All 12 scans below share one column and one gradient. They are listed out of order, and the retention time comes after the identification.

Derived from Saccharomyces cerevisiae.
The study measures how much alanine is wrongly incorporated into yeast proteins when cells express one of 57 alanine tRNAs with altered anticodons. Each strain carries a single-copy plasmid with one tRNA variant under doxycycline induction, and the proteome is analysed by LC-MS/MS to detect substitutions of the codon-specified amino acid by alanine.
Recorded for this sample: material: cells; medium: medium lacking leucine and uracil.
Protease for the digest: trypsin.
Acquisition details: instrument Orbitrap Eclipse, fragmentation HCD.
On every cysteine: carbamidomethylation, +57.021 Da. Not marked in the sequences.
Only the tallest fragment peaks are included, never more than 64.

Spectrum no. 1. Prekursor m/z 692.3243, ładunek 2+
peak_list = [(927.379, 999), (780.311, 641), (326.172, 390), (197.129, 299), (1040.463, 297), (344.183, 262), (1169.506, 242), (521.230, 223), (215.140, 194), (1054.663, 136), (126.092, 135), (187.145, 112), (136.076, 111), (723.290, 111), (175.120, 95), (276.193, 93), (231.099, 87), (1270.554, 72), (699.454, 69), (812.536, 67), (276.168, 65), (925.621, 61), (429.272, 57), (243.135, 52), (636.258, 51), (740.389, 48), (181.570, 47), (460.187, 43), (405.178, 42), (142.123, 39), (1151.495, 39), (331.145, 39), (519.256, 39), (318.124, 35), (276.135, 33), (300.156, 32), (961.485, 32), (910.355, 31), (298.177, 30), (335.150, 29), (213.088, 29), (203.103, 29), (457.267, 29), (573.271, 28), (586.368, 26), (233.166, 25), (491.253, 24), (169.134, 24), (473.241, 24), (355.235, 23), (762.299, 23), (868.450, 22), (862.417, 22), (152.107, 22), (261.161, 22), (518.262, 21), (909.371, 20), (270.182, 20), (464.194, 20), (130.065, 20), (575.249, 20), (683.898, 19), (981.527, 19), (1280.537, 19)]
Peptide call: LTEIFGSDWCR [secure]
Peak identities:
mz,ion
175.120,y1
335.150,y2
521.230,y3
636.258,y4
723.290,y5
780.311,y6
927.379,y7
464.194,y7++
1040.463,y8
1169.506,y9
1270.554,y10
215.140,b2
344.183,b3
457.267,b4
318.124,y2-NH3
762.299,y6-H2O
909.371,y7-H2O
910.355,y7-NH3
1151.495,y9-H2O
197.129,b2-H2O
326.172,b3-H2O
187.145,a2
429.272,a4
203.103,int. TE-CO
213.088,int. TE-H2O
231.099,int. TE
233.166,int. IF-CO
243.135,int. EI
261.161,int. IF
491.253,int. TEIF
Retention time: 62.0 min

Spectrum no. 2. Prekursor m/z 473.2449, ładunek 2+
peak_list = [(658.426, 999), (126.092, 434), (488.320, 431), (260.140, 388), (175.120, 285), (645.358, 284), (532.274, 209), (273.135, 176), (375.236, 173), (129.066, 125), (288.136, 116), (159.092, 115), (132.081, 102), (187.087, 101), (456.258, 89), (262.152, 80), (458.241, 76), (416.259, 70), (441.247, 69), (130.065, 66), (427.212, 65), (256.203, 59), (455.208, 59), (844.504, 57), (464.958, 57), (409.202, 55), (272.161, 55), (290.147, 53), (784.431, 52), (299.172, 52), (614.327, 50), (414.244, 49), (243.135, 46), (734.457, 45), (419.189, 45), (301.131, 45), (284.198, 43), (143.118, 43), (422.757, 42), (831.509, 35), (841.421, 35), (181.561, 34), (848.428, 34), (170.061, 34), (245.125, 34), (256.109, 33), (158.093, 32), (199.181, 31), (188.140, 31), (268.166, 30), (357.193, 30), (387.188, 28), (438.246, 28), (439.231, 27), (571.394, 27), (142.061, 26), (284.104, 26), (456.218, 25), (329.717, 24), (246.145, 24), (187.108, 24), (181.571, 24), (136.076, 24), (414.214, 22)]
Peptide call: NWILEDR [secure]
Peak identities:
mz,ion
175.120,y1
290.147,y2
419.189,y3
532.274,y4
645.358,y5
301.131,b2
414.214,b3
158.093,y1-NH3
284.104,b2-NH3
273.135,a2
159.092,imm(W)
Retention time: 48.1 min

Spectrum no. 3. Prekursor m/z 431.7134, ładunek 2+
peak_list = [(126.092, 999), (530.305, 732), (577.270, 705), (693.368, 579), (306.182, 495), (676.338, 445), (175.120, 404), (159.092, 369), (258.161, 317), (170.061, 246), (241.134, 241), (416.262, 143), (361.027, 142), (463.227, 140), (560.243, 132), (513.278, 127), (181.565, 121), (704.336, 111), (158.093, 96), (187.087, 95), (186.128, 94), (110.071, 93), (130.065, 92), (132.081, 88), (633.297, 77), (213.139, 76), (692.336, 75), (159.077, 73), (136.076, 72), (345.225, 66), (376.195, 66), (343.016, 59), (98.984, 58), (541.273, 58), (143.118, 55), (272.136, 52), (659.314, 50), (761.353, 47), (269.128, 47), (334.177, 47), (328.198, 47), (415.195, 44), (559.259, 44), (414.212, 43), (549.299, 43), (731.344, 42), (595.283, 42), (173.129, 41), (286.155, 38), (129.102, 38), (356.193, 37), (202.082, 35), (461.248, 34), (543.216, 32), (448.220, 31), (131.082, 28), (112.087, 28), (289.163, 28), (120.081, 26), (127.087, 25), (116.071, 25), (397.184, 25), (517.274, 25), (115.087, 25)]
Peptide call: WVNSSNR [secure]
Peak identities:
mz,ion
175.120,y1
289.163,y2
376.195,y3
463.227,y4
577.270,y5
676.338,y6
286.155,b2
158.093,y1-NH3
272.136,y2-NH3
559.259,y5-H2O
560.243,y5-NH3
659.314,y6-NH3
258.161,a2
112.087,imm(R-NH3)
159.092,imm(W)
Retention time: 11.8 min

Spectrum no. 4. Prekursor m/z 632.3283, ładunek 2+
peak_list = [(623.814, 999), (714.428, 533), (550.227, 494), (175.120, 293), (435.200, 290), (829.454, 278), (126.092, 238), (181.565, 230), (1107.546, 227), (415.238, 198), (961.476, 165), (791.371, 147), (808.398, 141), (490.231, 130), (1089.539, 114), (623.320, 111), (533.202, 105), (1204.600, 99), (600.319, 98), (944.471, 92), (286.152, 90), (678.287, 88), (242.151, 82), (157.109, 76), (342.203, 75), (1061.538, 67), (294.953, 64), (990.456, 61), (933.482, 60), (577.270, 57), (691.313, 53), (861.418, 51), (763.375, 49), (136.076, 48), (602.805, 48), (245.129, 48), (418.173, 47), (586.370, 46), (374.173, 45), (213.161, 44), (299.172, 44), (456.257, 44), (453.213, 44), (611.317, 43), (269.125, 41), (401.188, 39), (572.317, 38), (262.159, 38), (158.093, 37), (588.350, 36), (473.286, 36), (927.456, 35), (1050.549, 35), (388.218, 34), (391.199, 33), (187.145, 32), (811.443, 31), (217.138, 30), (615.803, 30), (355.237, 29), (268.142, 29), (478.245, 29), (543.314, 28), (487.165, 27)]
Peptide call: RYDDQLK[+42.0106]QR [secure]
Peak identities:
mz,ion
175.120,y1
473.286,y3
586.370,y4
714.428,y5
829.454,y6
1107.546,y8
435.200,b3
550.227,b4
678.287,b5
791.371,b6
961.476,b7
1089.539,b8
157.109,y1-H2O
158.093,y1-NH3
286.152,y2-NH3
456.257,y3-NH3
811.443,y6-H2O
927.456,y7-NH3
418.173,b3-NH3
533.202,b4-NH3
763.375,a6
933.482,a7
1061.538,a8
623.320,prec-H2O++
623.814,prec-NH3++
242.151,int. QL
299.172,int. K[+42.0106]Q
126.092,imm(K(ac)-NH3)
136.076,imm(Y)
Retention time: 18.0 min

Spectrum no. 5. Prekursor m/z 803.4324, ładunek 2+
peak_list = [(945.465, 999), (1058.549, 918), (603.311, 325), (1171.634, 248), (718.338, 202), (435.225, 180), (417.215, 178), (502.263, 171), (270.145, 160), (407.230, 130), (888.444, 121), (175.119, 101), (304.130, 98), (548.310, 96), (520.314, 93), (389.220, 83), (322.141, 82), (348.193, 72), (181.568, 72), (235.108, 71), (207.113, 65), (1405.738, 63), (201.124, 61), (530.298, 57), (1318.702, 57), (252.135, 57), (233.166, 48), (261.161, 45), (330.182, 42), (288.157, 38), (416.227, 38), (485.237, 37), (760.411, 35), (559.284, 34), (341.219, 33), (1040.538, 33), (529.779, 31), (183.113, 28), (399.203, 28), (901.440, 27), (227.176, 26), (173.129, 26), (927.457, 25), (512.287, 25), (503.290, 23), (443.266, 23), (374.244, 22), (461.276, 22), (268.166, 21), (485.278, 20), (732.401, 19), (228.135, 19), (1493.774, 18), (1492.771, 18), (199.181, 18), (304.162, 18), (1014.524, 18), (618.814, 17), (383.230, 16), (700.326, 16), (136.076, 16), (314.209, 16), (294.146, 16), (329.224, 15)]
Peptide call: LSSFILGK[+42.0106]DTPTER [secure]
Peak identities:
mz,ion
175.119,y1
304.162,y2
502.263,y4
603.311,y5
718.338,y6
888.444,y7
945.465,y8
1058.549,y9
529.779,y9++
1171.634,y10
1318.702,y11
1405.738,y12
1492.771,y13
201.124,b2
288.157,b3
435.225,b4
548.310,b5
485.237,y4-NH3
700.326,y6-H2O
927.457,y8-H2O
1040.538,y9-H2O
183.113,b2-H2O
270.145,b3-H2O
417.215,b4-H2O
530.298,b5-H2O
173.129,a2
407.230,a4
520.314,a5
199.181,int. IL-CO
207.113,int. SF-CO
227.176,int. IL
228.135,int. GK[+42.0106]
233.166,int. FI-CO
235.108,int. SF
261.161,int. FI
304.130,int. SSF-H2O
322.141,int. SSF
330.182,int. SFI-H2O
341.219,int. LGK[+42.0106]
348.193,int. SFI
374.244,int. FIL
461.276,int. SFIL
1493.774,y13 13C
Retention time: 60.0 min

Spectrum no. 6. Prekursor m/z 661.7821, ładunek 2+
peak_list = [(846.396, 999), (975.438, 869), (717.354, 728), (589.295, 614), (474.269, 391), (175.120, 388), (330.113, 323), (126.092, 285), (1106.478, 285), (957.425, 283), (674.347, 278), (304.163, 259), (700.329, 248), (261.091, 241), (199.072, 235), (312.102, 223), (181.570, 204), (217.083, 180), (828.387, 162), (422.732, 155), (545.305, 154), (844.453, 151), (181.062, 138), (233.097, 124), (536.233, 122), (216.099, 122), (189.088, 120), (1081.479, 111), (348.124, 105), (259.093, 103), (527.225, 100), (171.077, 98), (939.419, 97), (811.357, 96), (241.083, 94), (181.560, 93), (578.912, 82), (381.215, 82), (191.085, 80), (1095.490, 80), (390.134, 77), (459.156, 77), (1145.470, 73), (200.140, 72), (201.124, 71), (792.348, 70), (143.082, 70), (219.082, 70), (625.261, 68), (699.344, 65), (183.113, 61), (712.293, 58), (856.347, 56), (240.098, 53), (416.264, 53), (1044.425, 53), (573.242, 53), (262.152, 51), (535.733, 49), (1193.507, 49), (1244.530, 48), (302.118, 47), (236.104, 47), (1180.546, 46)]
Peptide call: ESMEEQDK[+42.0106]ER [secure]
Peak identities:
mz,ion
175.120,y1
304.163,y2
474.269,y3
589.295,y4
717.354,y5
846.396,y6
975.438,y7
1106.478,y8
1193.507,y9
217.083,b2
348.124,b3
699.344,y5-H2O
700.329,y5-NH3
828.387,y6-H2O
957.425,y7-H2O
199.072,b2-H2O
330.113,b3-H2O
459.156,b4-H2O
189.088,a2
191.085,int. SM-CO
219.082,int. SM
233.097,int. ME-CO
241.083,int. EE-H2O
259.093,int. EE
261.091,int. ME
390.134,int. MEE
126.092,imm(K(ac)-NH3)
Retention time: 13.7 min

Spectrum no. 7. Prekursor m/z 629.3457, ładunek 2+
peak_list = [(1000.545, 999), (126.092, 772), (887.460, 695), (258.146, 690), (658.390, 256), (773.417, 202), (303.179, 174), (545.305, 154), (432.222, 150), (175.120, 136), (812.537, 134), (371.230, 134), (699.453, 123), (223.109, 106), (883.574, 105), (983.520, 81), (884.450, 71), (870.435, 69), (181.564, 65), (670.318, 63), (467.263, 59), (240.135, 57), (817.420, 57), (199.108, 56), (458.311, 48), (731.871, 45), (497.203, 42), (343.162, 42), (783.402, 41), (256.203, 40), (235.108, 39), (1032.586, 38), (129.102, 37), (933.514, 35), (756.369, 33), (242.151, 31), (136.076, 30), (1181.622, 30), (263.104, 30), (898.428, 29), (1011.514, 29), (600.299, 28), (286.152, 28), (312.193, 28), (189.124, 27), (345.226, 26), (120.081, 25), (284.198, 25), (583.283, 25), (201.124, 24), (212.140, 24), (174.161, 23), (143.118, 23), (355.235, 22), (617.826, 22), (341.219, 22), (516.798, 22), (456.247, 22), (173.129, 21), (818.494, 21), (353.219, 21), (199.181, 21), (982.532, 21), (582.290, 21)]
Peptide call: SK[+42.0106]LNDLLEQR [secure]
Peak identities:
mz,ion
175.120,y1
303.179,y2
432.222,y3
545.305,y4
658.390,y5
773.417,y6
887.460,y7
1000.545,y8
258.146,b2
371.230,b3
600.299,b5
286.152,y2-NH3
870.435,y7-NH3
982.532,y8-H2O
983.520,y8-NH3
240.135,b2-H2O
353.219,b3-H2O
467.263,b4-H2O
582.290,b5-H2O
256.203,int. K[+42.0106]L-CO
284.198,int. K[+42.0106]L
343.162,int. LND
456.247,int. LNDL
126.092,imm(K(ac)-NH3)
143.118,imm(K(ac))
Retention time: 56.9 min

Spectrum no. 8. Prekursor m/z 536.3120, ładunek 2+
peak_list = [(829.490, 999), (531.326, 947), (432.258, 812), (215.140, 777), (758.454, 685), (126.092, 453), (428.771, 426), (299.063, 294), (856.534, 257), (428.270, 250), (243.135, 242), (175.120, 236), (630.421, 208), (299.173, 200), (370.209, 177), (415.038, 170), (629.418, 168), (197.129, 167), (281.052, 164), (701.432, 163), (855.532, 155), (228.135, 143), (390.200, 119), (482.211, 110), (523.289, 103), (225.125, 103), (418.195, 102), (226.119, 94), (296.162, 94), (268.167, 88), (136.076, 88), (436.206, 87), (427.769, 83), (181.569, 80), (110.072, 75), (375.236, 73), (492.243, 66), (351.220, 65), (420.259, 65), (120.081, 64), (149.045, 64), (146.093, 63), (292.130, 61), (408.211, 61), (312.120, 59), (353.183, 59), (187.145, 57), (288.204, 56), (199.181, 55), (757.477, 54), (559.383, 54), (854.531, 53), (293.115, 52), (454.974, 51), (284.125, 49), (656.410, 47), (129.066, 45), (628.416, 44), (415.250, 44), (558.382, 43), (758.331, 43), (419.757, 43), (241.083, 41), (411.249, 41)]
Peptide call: ELAGK[+42.0106]VGSIR [secure]
Peak identities:
mz,ion
175.120,y1
288.204,y2
375.236,y3
432.258,y4
531.326,y5
701.432,y6
351.220,y6++
758.454,y7
829.490,y8
415.250,y8++
243.135,b2
225.125,b2-H2O
296.162,b3-H2O
353.183,b4-H2O
523.289,b5-H2O
215.140,a2
129.066,int. AG
228.135,int. GK[+42.0106]
299.173,int. AGK[+42.0106]
126.092,imm(K(ac)-NH3)
Retention time: 37.6 min

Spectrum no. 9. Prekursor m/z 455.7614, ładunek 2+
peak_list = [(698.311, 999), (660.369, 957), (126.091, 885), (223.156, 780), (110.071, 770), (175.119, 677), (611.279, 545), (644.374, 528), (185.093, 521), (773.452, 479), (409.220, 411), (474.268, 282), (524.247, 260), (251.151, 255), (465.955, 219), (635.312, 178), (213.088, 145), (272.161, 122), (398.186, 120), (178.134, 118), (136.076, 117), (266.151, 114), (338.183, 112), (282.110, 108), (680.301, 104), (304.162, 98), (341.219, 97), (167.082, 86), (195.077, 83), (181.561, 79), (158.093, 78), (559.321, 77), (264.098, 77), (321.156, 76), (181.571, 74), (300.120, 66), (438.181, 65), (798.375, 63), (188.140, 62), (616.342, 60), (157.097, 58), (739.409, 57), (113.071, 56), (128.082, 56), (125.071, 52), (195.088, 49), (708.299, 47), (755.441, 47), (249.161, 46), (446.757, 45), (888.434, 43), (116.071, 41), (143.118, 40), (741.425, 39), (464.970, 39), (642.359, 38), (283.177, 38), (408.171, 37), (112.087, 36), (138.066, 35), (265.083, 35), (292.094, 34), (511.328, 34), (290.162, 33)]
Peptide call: HITK[+42.0106]VDR [secure]
Peak identities:
mz,ion
175.119,y1
559.321,y4
660.369,y5
773.452,y6
251.151,b2
158.093,y1-NH3
642.359,y5-H2O
755.441,y6-H2O
223.156,a2
446.757,prec-H2O++
110.071,imm(H)
112.087,imm(R-NH3)
126.091,imm(K(ac)-NH3)
143.118,imm(K(ac))
Looks chimeric with: DPSSDAYR, charge 2, m/z 455.70; its peaks: b2 213.088, b3 300.120, y2 338.183, y3 409.220, y4 524.247, y5 611.279, y6 698.311
Retention time: 11.8 min

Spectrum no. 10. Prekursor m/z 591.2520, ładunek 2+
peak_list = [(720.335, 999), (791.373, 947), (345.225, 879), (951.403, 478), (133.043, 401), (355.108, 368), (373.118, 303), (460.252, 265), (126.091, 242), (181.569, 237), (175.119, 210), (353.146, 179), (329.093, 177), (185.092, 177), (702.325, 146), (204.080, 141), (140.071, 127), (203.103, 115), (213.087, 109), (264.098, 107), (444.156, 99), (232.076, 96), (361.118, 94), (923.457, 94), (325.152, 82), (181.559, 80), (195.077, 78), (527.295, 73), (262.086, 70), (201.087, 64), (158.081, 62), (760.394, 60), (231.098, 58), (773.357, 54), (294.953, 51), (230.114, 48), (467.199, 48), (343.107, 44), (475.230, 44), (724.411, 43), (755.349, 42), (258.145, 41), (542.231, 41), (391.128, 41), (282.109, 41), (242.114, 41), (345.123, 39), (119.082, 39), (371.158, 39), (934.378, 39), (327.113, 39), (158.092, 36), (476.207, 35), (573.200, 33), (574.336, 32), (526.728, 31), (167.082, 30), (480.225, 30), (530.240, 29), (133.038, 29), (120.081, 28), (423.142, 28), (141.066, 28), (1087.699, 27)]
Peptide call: ETCAEMDK[+42.0106]R [secure]
Peak identities:
mz,ion
175.119,y1
345.225,y2
460.252,y3
720.335,y5
791.373,y6
951.403,y7
476.207,y7++
526.728,y8++
231.098,b2
391.128,b3
158.092,y1-NH3
702.325,y5-H2O
773.357,y6-H2O
934.378,y7-NH3
467.199,y7-H2O++
213.087,b2-H2O
373.118,b3-H2O
444.156,b4-H2O
573.200,b5-H2O
203.103,a2
201.087,int. AE
204.080,int. CA-CO
232.076,int. CA
262.086,int. TC
343.107,int. CAE-H2O
361.118,int. CAE
126.091,imm(K(ac)-NH3)
133.043,imm(C(cam))
Retention time: 15.8 min

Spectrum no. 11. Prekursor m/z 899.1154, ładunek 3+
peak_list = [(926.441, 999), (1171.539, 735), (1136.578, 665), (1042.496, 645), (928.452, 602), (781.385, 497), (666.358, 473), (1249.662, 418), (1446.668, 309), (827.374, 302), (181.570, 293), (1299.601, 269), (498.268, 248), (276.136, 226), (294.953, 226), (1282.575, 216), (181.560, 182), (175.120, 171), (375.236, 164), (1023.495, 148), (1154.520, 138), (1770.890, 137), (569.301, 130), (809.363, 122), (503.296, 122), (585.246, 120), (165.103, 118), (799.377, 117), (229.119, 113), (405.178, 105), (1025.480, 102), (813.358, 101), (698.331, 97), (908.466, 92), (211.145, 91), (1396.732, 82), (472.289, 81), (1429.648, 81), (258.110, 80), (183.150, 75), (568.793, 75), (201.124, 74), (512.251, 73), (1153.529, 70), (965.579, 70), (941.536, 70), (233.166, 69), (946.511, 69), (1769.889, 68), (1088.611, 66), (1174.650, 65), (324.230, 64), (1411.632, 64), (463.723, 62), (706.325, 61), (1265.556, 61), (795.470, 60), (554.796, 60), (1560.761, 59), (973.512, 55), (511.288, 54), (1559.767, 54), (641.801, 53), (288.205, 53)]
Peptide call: IDICTSHVPLIFQENFDYQSLR [secure]
Peak identities:
mz,ion
175.120,y1
288.205,y2
375.236,y3
503.296,y4
666.358,y5
781.385,y6
928.452,y7
1042.496,y8
1171.539,y9
1299.601,y10
1446.668,y11
1769.889,y14
229.119,b2
827.374,b7
926.441,b8
463.723,b8++
1023.495,b9
512.251,b9++
1136.578,b10
568.793,b10++
1249.662,b11
1396.732,b12
1025.480,y8-NH3
1153.529,y9-H2O
1154.520,y9-NH3
1282.575,y10-NH3
1429.648,y11-NH3
809.363,b7-H2O
201.124,a2
799.377,a7
183.150,int. PL-CO
211.145,int. PL
258.110,int. QE
276.136,int. FQ
324.230,int. PLI
405.178,int. FQE
1770.890,y14 13C
Retention time: 81.3 min

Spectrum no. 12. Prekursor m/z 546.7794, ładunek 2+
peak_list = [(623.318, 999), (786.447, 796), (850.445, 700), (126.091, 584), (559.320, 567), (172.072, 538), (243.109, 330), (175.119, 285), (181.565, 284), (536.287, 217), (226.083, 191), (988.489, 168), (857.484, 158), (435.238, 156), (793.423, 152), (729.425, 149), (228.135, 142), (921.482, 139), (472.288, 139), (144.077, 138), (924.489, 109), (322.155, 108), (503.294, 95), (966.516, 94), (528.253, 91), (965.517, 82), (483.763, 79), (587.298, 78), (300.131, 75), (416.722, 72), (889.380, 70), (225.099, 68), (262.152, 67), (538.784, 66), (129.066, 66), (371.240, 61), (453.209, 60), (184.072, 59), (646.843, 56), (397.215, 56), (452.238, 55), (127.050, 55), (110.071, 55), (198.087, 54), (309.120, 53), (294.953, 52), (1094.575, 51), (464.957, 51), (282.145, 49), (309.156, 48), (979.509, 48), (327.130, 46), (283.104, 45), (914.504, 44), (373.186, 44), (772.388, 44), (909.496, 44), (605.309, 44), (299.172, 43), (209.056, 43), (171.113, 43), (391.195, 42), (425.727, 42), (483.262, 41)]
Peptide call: NGAGK[+42.0106]STLM[+15.9949]R [secure]
Peak identities:
mz,ion
175.119,y1
322.155,y2
435.238,y3
536.287,y4
623.318,y5
793.423,y6
397.215,y6++
850.445,y7
425.727,y7++
921.482,y8
172.072,b2
243.109,b3
300.131,b4
371.240,y3-CH4SO
472.288,y4-CH4SO
559.320,y5-CH4SO
605.309,y5-H2O
729.425,y6-CH4SO
786.447,y7-CH4SO
416.722,y7-H2O++
857.484,y8-CH4SO
452.238,y8-H2O++
914.504,y9-CH4SO
225.099,b3-H2O
226.083,b3-NH3
283.104,b4-NH3
453.209,b5-NH3
144.077,a2
129.066,int. GA
228.135,int. GK[+42.0106]
299.172,int. AGK[+42.0106]
126.091,imm(K(ac)-NH3)
Retention time: 15.4 min